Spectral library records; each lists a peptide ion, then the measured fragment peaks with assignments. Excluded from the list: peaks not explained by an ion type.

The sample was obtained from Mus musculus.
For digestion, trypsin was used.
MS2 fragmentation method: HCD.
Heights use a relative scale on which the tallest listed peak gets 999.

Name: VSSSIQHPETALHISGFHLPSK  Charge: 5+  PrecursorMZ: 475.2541
187.108 186 b_2
216.135 78 y_2-H2O
234.145 252 y_2
313.187 154 y_3-H2O
329.184 51 y_9+++
331.198 999 y_3
342.157 49 GFH internal
379.208 78 IQH internal
399.189 39 PETA internal
429.188 121 SGFH internal
436.737 57 y_8++
444.282 167 y_4
455.240 38 GFHL internal
466.241 89 SIQH internal
484.276 56 y_9-H2O++
493.280 55 y_9++
512.273 65 PETAL internal
545.298 67 y_15+++
561.806 96 y_10++
581.344 56 y_5
590.980 56 y_16+++
649.332 161 PETALH internal
700.374 62 y_19+++
704.391 49 y_13++
785.425 114 y_7
817.439 298 y_15++
872.463 426 y_8
876.956 42 y_16-H2O++
885.971 51 y_16++
985.548 185 y_9
1122.603 75 y_10
Match probability: 0.99

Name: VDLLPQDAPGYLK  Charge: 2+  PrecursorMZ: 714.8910
101.071 274 immonium Q
129.102 465 y_1-H2O
130.086 242 y_1-NH3
136.076 364 immonium Y
147.113 464 y_1
187.108 89 a_2
215.103 462 b_2
226.119 220 APG internal
260.197 127 y_2
300.193 133 a_3
318.145 123 PGY internal
328.187 985 b_3
341.147 328 PQD internal
486.249 101 y_9-NH3++
494.759 490 y_9++
577.336 651 y_5
648.374 300 y_6
763.401 229 y_7
874.435 85 y_8-NH3
891.462 101 y_8
970.492 79 y_9-H2O
988.512 999 y_9
Match probability: 0.99

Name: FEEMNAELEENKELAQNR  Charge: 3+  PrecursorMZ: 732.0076
175.119 999 y_1
249.123 741 a_2
277.119 458 b_2
406.160 172 b_3
488.259 186 y_4
601.346 250 y_5
663.348 184 y_11-H2O++
672.352 177 y_11++
730.386 262 y_6
772.388 161 y_13++
829.415 191 y_14++
894.935 142 y_15++
959.454 231 y_16++
972.526 232 y_8
1101.569 251 y_9
1230.606 254 y_10
1343.692 187 y_11
Match probability: 0.99

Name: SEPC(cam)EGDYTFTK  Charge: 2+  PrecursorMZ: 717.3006
102.056 248 immonium E
120.081 533 immonium F
129.103 793 y_1-H2O
130.087 233 y_1-NH3
133.044 77 immonium C(cam)
136.076 222 immonium Y
147.113 467 y_1
189.087 685 a_2
199.071 102 b_2-H2O
217.082 579 b_2
230.150 80 y_2-H2O
248.161 359 y_2
296.124 113 b_3-H2O
387.133 247 EPC(cam) internal
395.230 186 y_3
496.279 148 y_4
559.180 158 PC(cam)EGD internal
560.734 112 y_9++
609.262 999 y_10++
659.343 318 y_5
831.389 420 y_7
942.414 104 y_8-H2O
960.434 504 y_8
1103.436 80 y_9-NH3
1120.459 432 y_9
1217.519 284 y_10
Match probability: 0.99

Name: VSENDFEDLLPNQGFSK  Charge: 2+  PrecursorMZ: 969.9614
244.092 31 EN internal
277.118 34 FE internal
298.140 55 b_3-H2O
340.162 62 PNQ internal
377.147 34 NDF internal
381.214 28 y_3
397.181 29 PNQG internal
438.235 108 y_4
446.152 69 SEND internal
527.212 41 b_5-H2O
528.193 34 b_5-NH3
544.252 48 PNQGF internal
545.218 51 b_5
549.271 56 y_5-NH3
566.294 54 y_5
631.283 32 PNQGFS internal
675.257 24 b_6-NH3
680.334 61 y_6
759.381 64 y_7-H2O
760.365 117 y_7-NH3
777.390 999 y_7
873.455 23 y_8-NH3
890.472 229 y_8
1003.562 70 y_9
1118.585 121 y_10
1229.618 30 y_11-H2O
1247.627 86 y_11
1394.693 47 y_12
1509.721 26 y_13
Match probability: 0.99